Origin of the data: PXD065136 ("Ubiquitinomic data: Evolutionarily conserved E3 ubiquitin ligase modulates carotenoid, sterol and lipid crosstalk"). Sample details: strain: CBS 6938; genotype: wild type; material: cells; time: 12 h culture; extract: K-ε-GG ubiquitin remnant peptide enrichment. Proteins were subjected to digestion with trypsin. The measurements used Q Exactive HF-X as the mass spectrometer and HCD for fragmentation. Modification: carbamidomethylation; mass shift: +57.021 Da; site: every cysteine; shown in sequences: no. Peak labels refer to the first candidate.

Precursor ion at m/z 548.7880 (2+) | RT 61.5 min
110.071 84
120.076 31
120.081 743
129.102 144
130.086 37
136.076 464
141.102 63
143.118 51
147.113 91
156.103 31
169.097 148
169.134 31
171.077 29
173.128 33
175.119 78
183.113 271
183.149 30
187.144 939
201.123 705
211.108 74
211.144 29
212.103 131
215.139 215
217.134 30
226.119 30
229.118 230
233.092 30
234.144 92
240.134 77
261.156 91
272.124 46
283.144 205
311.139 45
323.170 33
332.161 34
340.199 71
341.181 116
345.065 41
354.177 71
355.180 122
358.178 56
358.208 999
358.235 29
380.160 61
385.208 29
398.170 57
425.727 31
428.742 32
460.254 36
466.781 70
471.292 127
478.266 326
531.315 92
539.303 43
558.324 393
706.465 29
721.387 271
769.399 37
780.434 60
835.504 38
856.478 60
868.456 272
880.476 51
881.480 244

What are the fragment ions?
120.081 → imm. F
129.102 → y1-H2O
130.086 → y1-NH3
136.076 → imm. Y
147.113 → y1
183.149 → internal LP-CO
201.123 → a2
211.108 → b2-H2O
211.144 → internal LP
212.103 → internal PN
229.118 → b2
261.156 → y2
283.144 → internal FY-CO
311.139 → internal FY
340.199 → y3-H2O
341.181 → y3-NH3
358.178 → b3-H2O
358.208 → y3
380.160 → internal FYS-H2O
398.170 → internal FYS
425.727 → y7-H2O²⁺
471.292 → y4
558.324 → y5
721.387 → y6
868.456 → y7

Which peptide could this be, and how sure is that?
EVFYSLPNK
Match confidence: 99%

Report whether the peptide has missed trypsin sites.
None.

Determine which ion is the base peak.
That's y3 at m/z 358.208, in other words the last 3 residues (PNK), charge 1+.